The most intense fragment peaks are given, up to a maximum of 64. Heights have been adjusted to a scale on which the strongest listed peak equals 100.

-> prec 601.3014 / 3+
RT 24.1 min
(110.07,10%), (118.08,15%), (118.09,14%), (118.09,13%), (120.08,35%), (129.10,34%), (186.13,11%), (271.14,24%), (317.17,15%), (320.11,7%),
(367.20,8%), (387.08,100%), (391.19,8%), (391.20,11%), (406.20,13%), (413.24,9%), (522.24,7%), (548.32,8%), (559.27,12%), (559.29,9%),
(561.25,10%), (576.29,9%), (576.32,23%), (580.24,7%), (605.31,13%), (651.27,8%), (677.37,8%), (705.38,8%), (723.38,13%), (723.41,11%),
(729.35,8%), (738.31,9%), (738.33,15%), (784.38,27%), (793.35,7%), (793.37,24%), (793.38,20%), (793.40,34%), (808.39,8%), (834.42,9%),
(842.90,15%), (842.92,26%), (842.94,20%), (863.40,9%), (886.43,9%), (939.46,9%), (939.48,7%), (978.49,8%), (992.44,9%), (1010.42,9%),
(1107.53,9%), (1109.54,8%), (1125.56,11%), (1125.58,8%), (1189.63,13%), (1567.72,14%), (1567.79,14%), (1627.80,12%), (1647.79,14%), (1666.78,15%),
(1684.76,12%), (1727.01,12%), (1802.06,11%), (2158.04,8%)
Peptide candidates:
1. GKNLYFTDWKMNSVV (confidence 0.99)
Modified residues: none | Elemental formula: C83H124N20O23S | Theoretical neutral mass: 1800.8869 Da | Precursor mass error: -2.5 ppm | Bonds covered: 9 of 14 | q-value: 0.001 | Protein match: Nidogen-1 (NID1, P14543)
Assigned peaks: y(1) = 118.09 | y(6) = 677.37 | y(8) = 978.49 | b(2) = 186.13 | b(4) = 413.24 | b(5) = 576.32 | b(6) = 723.38 | b(8) = 939.46 | b(9) = 1125.56 | b(13)++ = 793.38 | b(14) = 1684.76 | b(14)++ = 842.92 | y(10)-NH3++ = 605.31 | b(5)-NH3 = 559.29 | b(6)-H2O = 705.38 | b(9)-H2O = 1107.53 | b(13)-H2O = 1567.72 | b(13)-H2O++ = 784.38 | b(14)-H2O = 1666.78 | b(14)-NH3++ = 834.42 | a(5) = 548.32 | int NLY = 391.20 | int DWKM = 561.25 | imm F = 120.08

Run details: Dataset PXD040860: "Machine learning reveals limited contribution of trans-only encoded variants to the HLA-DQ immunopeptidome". Organism of origin: Homo sapiens. No protease was added before measurement. The mass spectrometer was TripleTOF 5600.